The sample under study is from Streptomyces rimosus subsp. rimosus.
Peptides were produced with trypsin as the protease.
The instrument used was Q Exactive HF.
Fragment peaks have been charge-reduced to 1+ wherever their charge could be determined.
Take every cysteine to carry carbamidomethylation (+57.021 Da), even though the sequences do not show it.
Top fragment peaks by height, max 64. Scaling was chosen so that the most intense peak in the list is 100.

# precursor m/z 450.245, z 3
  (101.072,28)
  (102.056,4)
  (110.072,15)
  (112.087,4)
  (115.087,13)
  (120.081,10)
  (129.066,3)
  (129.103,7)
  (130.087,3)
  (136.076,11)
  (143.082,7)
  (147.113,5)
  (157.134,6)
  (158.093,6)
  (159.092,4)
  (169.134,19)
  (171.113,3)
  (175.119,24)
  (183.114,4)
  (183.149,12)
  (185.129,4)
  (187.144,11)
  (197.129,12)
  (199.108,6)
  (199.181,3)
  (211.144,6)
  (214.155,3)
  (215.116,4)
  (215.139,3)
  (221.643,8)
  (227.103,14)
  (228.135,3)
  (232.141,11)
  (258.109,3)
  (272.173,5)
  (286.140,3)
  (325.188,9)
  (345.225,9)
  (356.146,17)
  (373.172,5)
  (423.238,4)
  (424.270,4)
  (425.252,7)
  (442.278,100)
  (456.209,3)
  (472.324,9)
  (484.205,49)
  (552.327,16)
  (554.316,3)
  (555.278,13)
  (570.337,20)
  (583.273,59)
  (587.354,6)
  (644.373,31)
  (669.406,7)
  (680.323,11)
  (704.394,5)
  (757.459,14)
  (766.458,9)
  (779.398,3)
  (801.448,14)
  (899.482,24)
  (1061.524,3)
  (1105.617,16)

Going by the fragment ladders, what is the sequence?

Since the precursor at m/z 450.245 has charge 3+, its neutral mass is 1347.713 Da.

y ions read from the C-terminal end; the starting point is water plus a proton (19.018):
y1 175.119: +156.101 = R
y2 232.141: +57.022 = G
y3 345.225: +113.084 = L/I
y4 442.278: +97.053 = P
y5 570.337: +128.059 = Q
y6 669.406: +99.069 = V
y7 766.458: +97.052 = P
From the last y ion to the whole peptide (MH+): 582.26 = residues not identified by this step

The b series is read from the N-terminus and starts from a proton (1.007):
b2 227.103: +226.096 = a gap (could be E + P, in either order)
b3 356.146: +129.043 = E
b4 484.205: +128.059 = Q
b5 583.273: +99.068 = V
b6 680.323: +97.050 = P
b7 779.398: +99.075 = V

What the steps support is <gap 226.096>EQVPVQPLGR; they leave the rest open. Read L as L or I.

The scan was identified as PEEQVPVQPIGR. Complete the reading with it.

226.096: PE, 226.095 by calculation
Peptide mass: 1347.715 Da (calculated).

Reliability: 0.99
Fragment matches:
101.072 immonium Q
102.056 immonium E
112.087 immonium R-NH3
158.093 y1-NH3+
169.134 int. VP-CO
171.113 int. IG
175.119 y1+
183.149 int. PI-CO
197.129 int. VP
199.108 a2+
211.144 int. PI
215.116 y2-NH3+
221.643 y4++
227.103 b2+
228.135 int. QV
232.141 y2+
258.109 int. EQ
325.188 int. QVP
345.225 y3+
356.146 b3+
424.270 y4-H2O+
425.252 y4-NH3+
442.278 y4+
456.209 a4+
484.205 b4+
555.278 a5+
570.337 y5+
583.273 b5+
669.406 y6+
680.323 b6+
766.458 y7+
779.398 b7+